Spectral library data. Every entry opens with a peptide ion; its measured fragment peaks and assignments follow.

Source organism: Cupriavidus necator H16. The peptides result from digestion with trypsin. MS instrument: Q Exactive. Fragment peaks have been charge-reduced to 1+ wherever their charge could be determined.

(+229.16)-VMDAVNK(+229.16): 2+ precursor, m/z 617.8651
112.088 22
115.088 21
116.072 18
120.082 91
155.127 19
157.098 19
158.093 52
167.083 21
173.151 97
175.120 200
185.093 34
186.154 78
190.099 28
207.114 19
230.172 787 cleaved tag
235.110 17
301.246 121 a_1
305.163 64
314.152 22
315.261 104
322.190 26
329.241 141 b_1
335.202 19
343.256 163
349.189 16
376.278 112 y_1
386.298 22
392.195 30
414.294 104
447.316 19
458.285 33
460.282 48 b_2
473.295 17 y_2-NH3
476.264 16
485.331 67
488.264 48
489.247 96
490.321 107 y_2
506.275 999
548.363 30
575.309 235 b_3
586.380 26
587.328 25
589.390 43 y_3
614.374 90
621.301 16
646.346 104 b_4
657.415 47
660.427 150 y_4
729.401 466
745.414 71 b_5
775.457 56 y_5
859.458 27 b_6
860.446 26
877.468 32
892.421 37
895.475 16
906.494 104 y_6
913.487 24
1005.573 36
1062.599 45
1079.620 381
1217.713 18
1234.736 846 prec
P(correct): 99%

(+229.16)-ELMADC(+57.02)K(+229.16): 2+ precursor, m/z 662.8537
101.072 63
102.056 21 Imm-E
110.072 61
112.088 29
120.082 44
136.077 86
143.119 114
155.127 38
156.124 29
157.098 41
158.094 26
159.093 68
167.094 45
173.151 128
175.120 106
177.104 36
186.154 112
216.099 26
229.168 21
230.172 840 cleaved tag
256.203 29
273.214 31
301.209 29
301.246 21
331.220 121 a_1
338.185 43
343.255 21
345.200 40
359.215 282 b_1
376.278 189 y_1
444.303 69 a_2
472.299 154 b_2
504.337 22
534.293 23
536.309 272 y_2
567.253 22
575.344 22 a_3
603.340 127 b_3
635.378 21
651.335 73 y_3
654.382 23
657.473 37
672.387 26
672.392 21
674.377 49 b_4
720.425 44
722.373 89 y_4
743.430 44
789.404 194 b_5
802.559 29
812.384 24
814.467 31
853.413 93 y_5
874.545 337
945.586 56
966.498 70 y_6
967.427 27
1042.635 32
1095.538 51
1152.563 57
1169.583 603
1173.670 27
1324.700 999 prec
1811.910 31
P(correct): 99%